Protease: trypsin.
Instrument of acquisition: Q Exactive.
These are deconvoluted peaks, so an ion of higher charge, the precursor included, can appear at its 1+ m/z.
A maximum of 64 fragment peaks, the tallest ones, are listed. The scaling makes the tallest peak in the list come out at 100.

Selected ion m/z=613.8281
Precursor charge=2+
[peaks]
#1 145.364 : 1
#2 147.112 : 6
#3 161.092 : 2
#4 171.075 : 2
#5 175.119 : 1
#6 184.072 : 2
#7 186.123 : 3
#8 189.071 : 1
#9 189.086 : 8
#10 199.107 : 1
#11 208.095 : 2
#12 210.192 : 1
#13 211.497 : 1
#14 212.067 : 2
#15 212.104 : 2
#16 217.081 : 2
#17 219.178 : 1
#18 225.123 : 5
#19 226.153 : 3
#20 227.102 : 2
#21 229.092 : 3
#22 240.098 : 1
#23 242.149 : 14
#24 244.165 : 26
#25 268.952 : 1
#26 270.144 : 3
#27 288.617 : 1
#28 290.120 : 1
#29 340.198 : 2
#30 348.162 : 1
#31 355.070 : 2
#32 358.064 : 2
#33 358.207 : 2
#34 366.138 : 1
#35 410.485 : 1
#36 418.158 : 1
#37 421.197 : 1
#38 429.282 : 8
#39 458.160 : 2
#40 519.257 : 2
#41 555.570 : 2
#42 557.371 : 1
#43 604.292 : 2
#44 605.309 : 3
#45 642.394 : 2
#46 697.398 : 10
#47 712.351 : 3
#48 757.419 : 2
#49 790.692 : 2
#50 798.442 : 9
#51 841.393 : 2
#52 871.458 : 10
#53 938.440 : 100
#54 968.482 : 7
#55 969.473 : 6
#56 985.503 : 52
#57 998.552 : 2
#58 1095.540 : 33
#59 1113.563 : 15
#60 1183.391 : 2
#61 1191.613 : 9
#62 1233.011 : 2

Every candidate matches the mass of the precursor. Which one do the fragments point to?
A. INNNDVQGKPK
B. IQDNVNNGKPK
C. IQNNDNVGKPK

C, that is, IQNNDNVGKPK.

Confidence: very high, 99%
Fragment assignments: y9 (985.503), y10-H2O (1095.540), y2 (244.165), y10 (1113.563), b2 (242.149), y8 (871.458), y4 (429.282), y9-NH3 (968.482), y1 (147.112), b2-NH3 (225.123), precursor-NH3++ (605.309), internal GK (186.123), internal NN (229.092), y2-H2O (226.153), y6 (642.394), y7 (757.419), internal NNDN (458.160)